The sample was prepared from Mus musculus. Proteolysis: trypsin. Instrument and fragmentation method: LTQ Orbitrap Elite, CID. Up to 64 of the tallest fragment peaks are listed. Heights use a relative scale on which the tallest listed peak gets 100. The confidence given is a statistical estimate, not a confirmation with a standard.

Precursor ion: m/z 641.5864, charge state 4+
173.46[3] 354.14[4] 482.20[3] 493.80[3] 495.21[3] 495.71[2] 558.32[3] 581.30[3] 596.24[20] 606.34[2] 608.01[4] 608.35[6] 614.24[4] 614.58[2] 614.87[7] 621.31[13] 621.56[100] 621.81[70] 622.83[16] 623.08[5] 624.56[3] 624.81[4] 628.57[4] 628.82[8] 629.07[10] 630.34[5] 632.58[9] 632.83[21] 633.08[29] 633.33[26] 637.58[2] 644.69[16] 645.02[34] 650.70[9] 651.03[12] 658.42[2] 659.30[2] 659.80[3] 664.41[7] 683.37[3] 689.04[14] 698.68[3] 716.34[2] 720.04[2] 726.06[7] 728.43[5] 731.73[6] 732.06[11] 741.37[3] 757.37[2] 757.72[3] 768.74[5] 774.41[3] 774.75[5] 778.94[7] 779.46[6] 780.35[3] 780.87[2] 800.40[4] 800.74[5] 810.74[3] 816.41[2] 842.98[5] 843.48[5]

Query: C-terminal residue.
Lysine, i.e. K.

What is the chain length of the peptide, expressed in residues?
It has 21 residues.

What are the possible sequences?
QNQQDQHQTQVLEQSILRLEK - firm

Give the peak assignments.
y5 (658.42), y8(2+) (493.80), y9(2+) (558.32), y10(2+) (614.87), y11(2+) (664.41), y12(2+) (728.43), y14(2+) (842.98), y15(3+) (608.01), y16(3+) (650.70), y17(3+) (689.04), y18(3+) (731.73), y19(3+) (774.41), b3-17 (354.14), b4-17 (482.20), b5-18 (596.24), b8-18(2+) (495.21), b8-17(2+) (495.71), b11-18(2+) (659.30), b11-17(2+) (659.80), b12-17(2+) (716.34), b13-18(2+) (780.35), y15(3+) M+1 (608.35), y16(3+) M+1 (651.03), y18(3+) M+1 (732.06), y19(3+) M+1 (774.75), y14(2+) M+1 (843.48)